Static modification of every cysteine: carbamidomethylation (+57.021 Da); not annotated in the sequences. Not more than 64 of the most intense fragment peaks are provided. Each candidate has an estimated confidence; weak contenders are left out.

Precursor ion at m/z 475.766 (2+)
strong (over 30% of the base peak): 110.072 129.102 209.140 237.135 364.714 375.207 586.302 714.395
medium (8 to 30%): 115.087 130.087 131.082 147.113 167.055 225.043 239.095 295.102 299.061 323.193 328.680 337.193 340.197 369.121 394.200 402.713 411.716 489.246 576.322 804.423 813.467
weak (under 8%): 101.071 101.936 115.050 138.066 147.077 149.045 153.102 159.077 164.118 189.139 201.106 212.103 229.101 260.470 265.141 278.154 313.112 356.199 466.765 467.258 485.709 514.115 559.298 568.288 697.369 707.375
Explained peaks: y1 +K at 147.113, y2 +M at 278.154, y3 +P at 375.207, y4 +N at 489.246, y5 +P at 586.302, y6 +K at 714.395, y7 +V at 813.467, b2 +HV at 237.135, b5 +KPN at 576.322, b6 2+ +P at 337.193, b7 +M at 804.423, b7 2+ at 402.713, y1-H2O at 129.102, y1-NH3 at 130.087, y6-NH3 at 697.369, b5-NH3 at 559.298, b6-NH3 2+ at 328.680, b7-NH3 2+ at 394.200, a2 at 209.140, precursor-H2O 2+ at 466.765, precursor-NH3 2+ at 467.258, int. PM-CO at 201.106, int. PN at 212.103, int. PM at 229.101, int. KPN at 340.197, immonium H at 110.072
Sequence: HVKPNPMK
How sure: confident
Formula: C42H71N13O10S
Explained intensity: 68%
Bond coverage: 7 of 7
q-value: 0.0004
Protein: Large ribosomal subunit protein uL24 (rplX, Q2SU38)
Protein positions: 43-50
Order taken from the database: none

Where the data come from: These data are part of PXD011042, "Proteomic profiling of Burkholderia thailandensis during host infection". Organisms in this study: Homo sapiens and Burkholderia thailandensis. Experimental condition: extract: total lysate (input); fraction: gel band 10. The digest was prepared with trypsin. Tandem mass spectra were obtained on Q Exactive.